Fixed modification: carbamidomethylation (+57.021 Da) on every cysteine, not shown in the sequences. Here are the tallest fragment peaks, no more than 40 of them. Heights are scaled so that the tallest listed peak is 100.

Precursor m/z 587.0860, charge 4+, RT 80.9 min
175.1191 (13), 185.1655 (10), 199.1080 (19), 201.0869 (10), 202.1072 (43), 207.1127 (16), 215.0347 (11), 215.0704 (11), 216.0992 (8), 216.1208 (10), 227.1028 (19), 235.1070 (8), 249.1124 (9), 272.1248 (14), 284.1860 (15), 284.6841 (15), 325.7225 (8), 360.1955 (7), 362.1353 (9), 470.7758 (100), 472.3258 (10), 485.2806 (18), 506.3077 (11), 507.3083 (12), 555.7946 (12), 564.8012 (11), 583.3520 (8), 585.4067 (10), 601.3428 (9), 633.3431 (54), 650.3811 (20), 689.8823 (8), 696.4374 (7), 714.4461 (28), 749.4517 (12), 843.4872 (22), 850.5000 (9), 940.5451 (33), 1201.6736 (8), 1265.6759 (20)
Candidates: {"VLKANGLAAEIPEDLYM[+15.9949]LIKK": "60%"}
Observed mass: 2344.315 Da
Labelled peaks: 633.3431 [y10++], 1265.6759 [y10+], 185.1655 [a2+], 601.3428 [y10-CH4SO++], 1201.6736 [y10-CH4SO+], 689.8823 [y11++], 583.3520 [b6+], 696.4374 [b7+]
Probably mixed in: FSPEELLALR [z=2] - 175.1191 [y1+], 235.1070 [b2+], 472.3258 [y4+], 585.4067 [y5+], 714.4461 [y6+], 843.4872 [y7+], 940.5451 [y8+]

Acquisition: The sample analysed here came from Ectocarpus siliculosus. Recorded for this sample: strain: Ec32; material: histones from isolated nuclei; extract: acid-extracted histones, SDS-PAGE gel band, protease digest. Protease: trypsin. Acquisition details: instrument Q Exactive HF-X, fragmentation HCD.